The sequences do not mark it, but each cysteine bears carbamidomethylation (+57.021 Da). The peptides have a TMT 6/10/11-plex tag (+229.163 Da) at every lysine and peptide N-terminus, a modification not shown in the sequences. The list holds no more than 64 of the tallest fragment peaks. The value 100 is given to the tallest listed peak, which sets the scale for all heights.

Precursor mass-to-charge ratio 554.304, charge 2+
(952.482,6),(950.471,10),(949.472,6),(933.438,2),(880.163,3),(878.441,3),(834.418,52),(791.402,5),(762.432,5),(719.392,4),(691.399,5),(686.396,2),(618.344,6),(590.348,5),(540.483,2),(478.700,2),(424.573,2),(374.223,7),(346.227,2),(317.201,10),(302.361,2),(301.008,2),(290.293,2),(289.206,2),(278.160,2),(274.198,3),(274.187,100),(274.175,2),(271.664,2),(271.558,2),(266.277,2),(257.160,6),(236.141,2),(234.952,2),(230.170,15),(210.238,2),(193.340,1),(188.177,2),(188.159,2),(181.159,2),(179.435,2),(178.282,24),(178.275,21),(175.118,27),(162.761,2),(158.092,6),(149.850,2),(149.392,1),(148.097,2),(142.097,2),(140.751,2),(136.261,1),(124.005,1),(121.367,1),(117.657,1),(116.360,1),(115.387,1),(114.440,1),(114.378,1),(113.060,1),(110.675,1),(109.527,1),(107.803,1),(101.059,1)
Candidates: {"SGPFTDVR": 0.98}
Mods: only the fixed ones
Chemical formula: C46[13C]4H79N12[15N]O15
Matched intensity: 63%
Backbone bonds with an ion: 6 of 7
Measured neutral mass: 1106.593 Da
Termini: one end was not made by the enzyme
Order not shown by the fragments: P3-F4
Ions assigned:
y1-NH3 158.092
y1 175.118
tag ion 230.170
y2-NH3 257.160
y2 274.187
a1 289.206
b1 317.201
a2 346.227
b2 374.223
a4 590.348
b4 618.344
a5 691.399
b5 719.392
y7 791.402
b6 834.418

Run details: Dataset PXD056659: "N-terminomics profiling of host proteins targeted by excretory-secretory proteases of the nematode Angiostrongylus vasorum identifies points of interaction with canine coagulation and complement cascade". Organisms in this study: Canis lupus familiaris and Angiostrongylus vasorum. Conditions of this sample: material: serum; health: healthy; tmt channels: Angiostrongylus vasorum ESP-treated and PBS control, 5 dogs each; extract: post-polymer N-terminal peptides (TAILS). Enzyme used for proteolysis: trypsin. Peptides were fragmented with HCD and the spectra were recorded on Orbitrap Fusion Lumos.